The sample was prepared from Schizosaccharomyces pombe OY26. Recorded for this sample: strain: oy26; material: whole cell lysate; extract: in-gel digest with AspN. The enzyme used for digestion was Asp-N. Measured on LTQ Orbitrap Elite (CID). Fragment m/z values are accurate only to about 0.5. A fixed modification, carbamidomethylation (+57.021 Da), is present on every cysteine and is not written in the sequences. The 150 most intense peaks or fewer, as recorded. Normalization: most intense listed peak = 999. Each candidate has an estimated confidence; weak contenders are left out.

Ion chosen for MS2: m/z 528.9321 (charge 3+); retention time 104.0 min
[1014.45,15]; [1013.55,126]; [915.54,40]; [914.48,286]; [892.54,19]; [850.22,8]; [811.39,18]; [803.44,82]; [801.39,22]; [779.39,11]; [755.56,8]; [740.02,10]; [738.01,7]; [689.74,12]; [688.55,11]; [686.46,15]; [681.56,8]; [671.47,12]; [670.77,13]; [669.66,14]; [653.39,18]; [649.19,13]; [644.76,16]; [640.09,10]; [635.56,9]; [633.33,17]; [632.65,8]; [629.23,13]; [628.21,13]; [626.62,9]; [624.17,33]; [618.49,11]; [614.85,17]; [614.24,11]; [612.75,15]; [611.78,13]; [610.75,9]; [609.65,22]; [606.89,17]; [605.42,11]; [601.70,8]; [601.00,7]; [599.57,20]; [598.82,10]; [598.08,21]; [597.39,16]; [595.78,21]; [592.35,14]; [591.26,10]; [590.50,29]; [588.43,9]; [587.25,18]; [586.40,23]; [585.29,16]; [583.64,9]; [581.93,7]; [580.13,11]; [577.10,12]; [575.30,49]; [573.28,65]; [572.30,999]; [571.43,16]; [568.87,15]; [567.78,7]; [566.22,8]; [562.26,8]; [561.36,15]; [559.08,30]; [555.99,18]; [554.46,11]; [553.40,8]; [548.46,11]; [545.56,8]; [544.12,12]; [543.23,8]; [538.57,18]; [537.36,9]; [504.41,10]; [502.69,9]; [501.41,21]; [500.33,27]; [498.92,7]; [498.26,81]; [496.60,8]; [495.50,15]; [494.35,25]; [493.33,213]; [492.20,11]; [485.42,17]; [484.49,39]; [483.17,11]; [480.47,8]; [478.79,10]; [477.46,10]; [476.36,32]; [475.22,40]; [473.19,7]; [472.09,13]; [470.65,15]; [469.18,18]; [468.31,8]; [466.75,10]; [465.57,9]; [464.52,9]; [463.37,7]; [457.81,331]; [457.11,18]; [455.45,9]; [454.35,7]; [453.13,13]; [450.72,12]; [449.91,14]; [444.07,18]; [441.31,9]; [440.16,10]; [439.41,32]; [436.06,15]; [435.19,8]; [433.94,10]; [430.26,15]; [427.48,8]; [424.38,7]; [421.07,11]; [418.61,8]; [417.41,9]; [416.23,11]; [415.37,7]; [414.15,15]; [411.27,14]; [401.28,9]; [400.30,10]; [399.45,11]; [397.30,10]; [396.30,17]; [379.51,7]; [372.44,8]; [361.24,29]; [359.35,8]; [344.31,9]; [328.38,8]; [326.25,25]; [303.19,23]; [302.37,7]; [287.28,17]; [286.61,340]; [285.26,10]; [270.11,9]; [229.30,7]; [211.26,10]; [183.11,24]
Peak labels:
303.19 y2
475.22 y4
572.30 y5
286.61 y5(2+)
801.39 b7
914.48 b8
457.81 b8(2+)
1013.55 b9
575.30 b11-H2O(2+)
915.54 b8 isotope
1014.45 b9 isotope
Ranked matches:
#1 DGFRPIDLVPGDFH: near certain
Formula: C73H105N19O21; Monoisotopic mass: 1583.7732 Da; Error: +0.8 ppm; Explained intensity: 50%; Cleavages seen: 5 of 13; Protein: Ankyrin repeat-containing protein C105.02c (SPAC105.02c, Q9P7I0); Location: 120-133; Species: Schizosaccharomyces pombe; Observed mass: 1583.774 Da; Stretches of unproven order: D1-D7, G11-D12, F13-H14